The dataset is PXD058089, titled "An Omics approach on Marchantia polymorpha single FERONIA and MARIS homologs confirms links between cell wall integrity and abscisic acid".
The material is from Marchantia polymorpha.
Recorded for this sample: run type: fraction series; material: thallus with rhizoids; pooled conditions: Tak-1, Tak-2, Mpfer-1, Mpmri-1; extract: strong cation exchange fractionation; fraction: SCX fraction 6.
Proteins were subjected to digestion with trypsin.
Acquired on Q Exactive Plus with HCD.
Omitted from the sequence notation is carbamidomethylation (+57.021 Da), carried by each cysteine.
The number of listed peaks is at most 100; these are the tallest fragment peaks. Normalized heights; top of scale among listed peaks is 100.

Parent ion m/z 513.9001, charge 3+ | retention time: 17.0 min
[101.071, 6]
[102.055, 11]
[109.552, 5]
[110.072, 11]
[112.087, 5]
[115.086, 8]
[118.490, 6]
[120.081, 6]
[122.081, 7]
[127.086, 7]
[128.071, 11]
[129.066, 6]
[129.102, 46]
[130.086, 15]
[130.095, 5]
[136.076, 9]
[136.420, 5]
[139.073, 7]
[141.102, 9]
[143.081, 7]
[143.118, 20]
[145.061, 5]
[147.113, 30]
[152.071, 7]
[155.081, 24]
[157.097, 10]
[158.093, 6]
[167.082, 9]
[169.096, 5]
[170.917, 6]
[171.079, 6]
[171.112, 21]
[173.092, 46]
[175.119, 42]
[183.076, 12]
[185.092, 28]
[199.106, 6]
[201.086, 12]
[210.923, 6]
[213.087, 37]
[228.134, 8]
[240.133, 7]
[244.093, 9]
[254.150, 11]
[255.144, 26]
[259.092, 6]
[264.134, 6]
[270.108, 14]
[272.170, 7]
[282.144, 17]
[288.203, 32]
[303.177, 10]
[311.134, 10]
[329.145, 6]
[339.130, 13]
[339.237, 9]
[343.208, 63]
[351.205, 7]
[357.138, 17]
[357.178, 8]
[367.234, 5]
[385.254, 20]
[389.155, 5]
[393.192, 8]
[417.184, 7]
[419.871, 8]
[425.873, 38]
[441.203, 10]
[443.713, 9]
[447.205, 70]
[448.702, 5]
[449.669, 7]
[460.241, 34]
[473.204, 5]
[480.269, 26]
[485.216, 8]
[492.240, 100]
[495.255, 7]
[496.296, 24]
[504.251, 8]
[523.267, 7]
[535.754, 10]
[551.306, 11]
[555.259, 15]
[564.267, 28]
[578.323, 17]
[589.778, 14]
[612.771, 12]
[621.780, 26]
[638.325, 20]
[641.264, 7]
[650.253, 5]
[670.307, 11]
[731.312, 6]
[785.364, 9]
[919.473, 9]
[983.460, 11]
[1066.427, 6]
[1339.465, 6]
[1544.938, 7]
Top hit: EAPDGSPTM[+15.9949]SAHPAR [0.99]
Modified residues: oxidation on M9 | Matched intensity: 46% | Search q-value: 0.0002 | Source protein: Nucleolar protein 10 (MARPO_0081s0079, A0A2R6WKJ1) | Position in protein: 20-34 | Stretches of unproven order: E1-A2, P13-A14
Peaks accounted for:
175.119,y1
343.208,y3
480.269,y4
551.306,y5
638.325,y6
785.364,y7
393.192,y7^2+
443.713,y8^2+
983.460,y9
492.240,y9^2+
535.754,y10^2+
564.267,y11^2+
621.780,y12^2+
670.307,y13^2+
447.205,y13^3+
201.086,b2
158.093,y1-NH3
919.473,y9-CH4SO
460.241,y9-CH4SO^2+
555.259,y11-H2O^2+
589.778,y12-CH4SO^2+
612.771,y12-H2O^2+
183.076,b2-H2O
102.055,a1
173.092,a2
270.108,int. PDG
357.138,int. PDGS
110.072,H immonium
112.087,R-NH3 immonium